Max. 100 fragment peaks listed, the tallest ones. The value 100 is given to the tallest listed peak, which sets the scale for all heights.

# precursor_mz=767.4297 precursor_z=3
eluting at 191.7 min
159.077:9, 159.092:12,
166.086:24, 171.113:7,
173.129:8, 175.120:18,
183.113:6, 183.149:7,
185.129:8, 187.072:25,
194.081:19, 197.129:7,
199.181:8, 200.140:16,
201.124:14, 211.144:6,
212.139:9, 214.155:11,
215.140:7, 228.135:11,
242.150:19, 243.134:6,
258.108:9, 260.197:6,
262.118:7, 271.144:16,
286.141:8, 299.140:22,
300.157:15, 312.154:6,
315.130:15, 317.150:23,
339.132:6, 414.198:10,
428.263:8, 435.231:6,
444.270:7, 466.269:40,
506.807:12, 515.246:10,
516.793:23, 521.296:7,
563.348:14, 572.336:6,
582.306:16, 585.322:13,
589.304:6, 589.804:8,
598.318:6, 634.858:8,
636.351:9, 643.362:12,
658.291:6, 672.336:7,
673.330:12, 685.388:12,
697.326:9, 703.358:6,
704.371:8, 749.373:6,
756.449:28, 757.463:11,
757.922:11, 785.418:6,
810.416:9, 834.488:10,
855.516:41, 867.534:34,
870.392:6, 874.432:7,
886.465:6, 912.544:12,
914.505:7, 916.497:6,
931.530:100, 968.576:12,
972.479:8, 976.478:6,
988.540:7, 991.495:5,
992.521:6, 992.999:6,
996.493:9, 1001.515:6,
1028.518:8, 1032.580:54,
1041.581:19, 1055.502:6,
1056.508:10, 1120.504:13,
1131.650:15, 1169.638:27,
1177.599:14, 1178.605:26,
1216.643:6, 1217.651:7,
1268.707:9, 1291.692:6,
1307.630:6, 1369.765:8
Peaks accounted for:
y8: 931.530
y9: 1032.580
b8: 855.516
y8²⁺: 466.269
y8-CH4SO: 867.534
b7: 756.449
b11: 1169.638
y9²⁺: 516.793
b10: 1041.581
GEQ internal: 315.130
y10: 1131.650
b11²⁺: 585.322
b6: 643.362
y9-CH4SO: 968.576
b9: 912.544
b13²⁺: 685.388
y7: 834.488
VGEQ internal: 414.198
b12: 1268.707
b12²⁺: 634.858
b13: 1369.765
VGE internal: 286.141
b8²⁺: 428.263
y8-NH3: 914.505
b10²⁺: 521.296
b4: 444.270
y2: 260.197
Best match: KMALQALVGEQVTPSM[Oxidation]LNLLK (confidence 0.99)
Calculated monoisotopic mass: 2299.2644 Da
Precursor mass error: +1.3 ppm
Explained intensity: 43%
Cleavages seen: 11 of 20
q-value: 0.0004
Observed mass: 2299.267 Da
Order not shown by the fragments: K1-L4, Q5-A6, S15-L19, L20-K21

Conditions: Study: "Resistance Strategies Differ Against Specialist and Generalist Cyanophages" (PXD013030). Sample conditions: organism: Synechococcus; treatment: cyanophage infection. Peptides were generated by digestion with trypsin. MS instrument: Q Exactive | fragmentation: HCD.